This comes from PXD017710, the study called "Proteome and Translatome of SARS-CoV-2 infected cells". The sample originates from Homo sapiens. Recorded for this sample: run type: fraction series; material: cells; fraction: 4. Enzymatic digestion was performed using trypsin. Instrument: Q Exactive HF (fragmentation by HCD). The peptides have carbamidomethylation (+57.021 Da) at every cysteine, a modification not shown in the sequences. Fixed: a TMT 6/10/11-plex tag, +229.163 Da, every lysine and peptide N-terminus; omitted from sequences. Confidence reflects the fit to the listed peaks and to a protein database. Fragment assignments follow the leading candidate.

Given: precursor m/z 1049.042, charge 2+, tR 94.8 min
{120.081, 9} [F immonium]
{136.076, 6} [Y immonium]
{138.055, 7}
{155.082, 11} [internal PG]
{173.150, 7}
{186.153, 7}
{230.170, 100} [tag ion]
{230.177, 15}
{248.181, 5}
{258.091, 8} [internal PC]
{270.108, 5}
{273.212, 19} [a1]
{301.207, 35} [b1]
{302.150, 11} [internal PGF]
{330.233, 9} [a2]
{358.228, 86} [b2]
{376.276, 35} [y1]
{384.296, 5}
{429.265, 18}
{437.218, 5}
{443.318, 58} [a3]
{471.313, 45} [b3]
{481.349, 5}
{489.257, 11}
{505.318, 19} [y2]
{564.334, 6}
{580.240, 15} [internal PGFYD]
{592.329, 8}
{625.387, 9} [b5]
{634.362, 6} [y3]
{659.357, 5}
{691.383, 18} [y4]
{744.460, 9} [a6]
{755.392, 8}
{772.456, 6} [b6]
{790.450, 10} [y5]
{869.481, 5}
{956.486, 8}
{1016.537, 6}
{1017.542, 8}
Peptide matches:
1. AGLPGFYDPCVGEEK | 99%
Calculated monoisotopic mass: 2096.0654 Da
Explained intensity: 78%
Bond coverage: 10 of 14
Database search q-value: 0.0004
Protein: DnaJ homolog subfamily C member 11 (DNAJC11, Q9NVH1)
Order not fixed by the main ion series: P4-G5, Y7-C10